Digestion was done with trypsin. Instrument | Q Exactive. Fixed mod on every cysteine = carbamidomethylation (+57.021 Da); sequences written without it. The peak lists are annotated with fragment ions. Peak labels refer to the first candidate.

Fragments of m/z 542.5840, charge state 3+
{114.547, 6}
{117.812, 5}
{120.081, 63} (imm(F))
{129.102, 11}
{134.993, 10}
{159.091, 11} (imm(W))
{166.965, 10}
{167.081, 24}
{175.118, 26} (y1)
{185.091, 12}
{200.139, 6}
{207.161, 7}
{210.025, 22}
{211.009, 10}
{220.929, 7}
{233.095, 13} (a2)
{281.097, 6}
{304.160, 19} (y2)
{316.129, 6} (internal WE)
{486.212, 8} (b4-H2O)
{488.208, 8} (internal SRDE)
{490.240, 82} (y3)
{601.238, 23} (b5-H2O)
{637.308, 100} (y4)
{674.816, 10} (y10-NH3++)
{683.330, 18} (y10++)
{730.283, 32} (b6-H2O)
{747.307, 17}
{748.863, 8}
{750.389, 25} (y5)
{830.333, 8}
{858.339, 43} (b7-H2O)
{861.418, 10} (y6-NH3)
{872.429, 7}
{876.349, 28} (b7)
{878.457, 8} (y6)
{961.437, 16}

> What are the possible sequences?
EMSRDEQLFWER
Certainty: 0.99
Also possible: -